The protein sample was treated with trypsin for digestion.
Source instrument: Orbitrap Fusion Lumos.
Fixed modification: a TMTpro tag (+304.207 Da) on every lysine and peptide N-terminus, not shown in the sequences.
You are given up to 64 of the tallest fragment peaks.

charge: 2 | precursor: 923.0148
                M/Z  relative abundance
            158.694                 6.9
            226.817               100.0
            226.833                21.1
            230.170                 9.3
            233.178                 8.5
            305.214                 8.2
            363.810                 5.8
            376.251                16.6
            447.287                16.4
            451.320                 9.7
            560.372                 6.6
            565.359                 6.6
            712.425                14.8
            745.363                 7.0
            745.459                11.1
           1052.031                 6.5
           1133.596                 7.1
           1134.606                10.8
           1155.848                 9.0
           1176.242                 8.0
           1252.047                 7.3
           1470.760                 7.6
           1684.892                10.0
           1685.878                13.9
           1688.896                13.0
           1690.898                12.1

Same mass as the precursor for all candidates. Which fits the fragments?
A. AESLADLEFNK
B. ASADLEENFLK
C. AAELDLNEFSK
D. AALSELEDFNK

The answer is D.

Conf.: 0.99
Marked peaks: 305.214: intact tag; 376.251: b1+; 447.287: b2+; 451.320: y1+; 560.372: b3+; 565.359: y2+; 712.425: y3+; 1133.596: b8+